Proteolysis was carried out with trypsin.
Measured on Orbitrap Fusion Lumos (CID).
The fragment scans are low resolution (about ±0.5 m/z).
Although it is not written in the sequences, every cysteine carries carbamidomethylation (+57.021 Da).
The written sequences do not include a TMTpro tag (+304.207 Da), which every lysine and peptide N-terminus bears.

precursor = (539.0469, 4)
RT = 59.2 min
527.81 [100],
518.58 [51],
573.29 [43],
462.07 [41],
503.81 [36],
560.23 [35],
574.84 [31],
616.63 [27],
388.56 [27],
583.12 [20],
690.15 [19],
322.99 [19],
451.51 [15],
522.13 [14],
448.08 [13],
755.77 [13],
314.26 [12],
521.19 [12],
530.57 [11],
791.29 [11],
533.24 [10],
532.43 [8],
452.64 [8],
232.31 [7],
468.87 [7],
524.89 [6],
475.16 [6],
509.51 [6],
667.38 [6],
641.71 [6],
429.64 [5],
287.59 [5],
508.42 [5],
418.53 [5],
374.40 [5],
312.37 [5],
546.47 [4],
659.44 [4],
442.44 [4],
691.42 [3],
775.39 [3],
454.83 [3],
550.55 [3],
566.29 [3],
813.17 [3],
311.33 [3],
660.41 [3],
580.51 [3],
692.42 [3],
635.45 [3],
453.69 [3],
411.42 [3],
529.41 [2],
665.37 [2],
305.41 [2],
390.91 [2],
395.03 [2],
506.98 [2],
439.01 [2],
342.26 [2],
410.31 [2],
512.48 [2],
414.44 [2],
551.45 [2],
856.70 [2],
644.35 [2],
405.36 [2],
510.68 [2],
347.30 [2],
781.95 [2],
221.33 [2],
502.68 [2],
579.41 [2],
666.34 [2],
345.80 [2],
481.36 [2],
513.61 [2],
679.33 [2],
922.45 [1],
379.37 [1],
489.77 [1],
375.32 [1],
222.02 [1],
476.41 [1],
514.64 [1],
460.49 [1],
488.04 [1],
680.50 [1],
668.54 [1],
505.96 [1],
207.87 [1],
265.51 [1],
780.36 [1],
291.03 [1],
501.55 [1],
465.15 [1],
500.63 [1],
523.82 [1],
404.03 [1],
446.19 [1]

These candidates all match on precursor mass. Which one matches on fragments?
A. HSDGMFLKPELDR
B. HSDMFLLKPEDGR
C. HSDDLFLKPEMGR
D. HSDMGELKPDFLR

The answer is B. In terms of matched b and y ions, the counts are 14 for A, 30 for B, 17 for C and 19 for D.

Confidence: high
Fragment ions: 322.99 -> b3++, 388.56 -> b4++, 462.07 -> b5++, 518.58 -> b6++, 527.81 -> b8+++, 529.41 -> b2, 560.23 -> y7++ or b9+++, 573.29 -> y5, 574.84 -> b7++, 616.63 -> y8++, 690.15 -> y9++, 755.77 -> y10++, 775.39 -> b4, 791.29 -> b8++, 813.17 -> y11++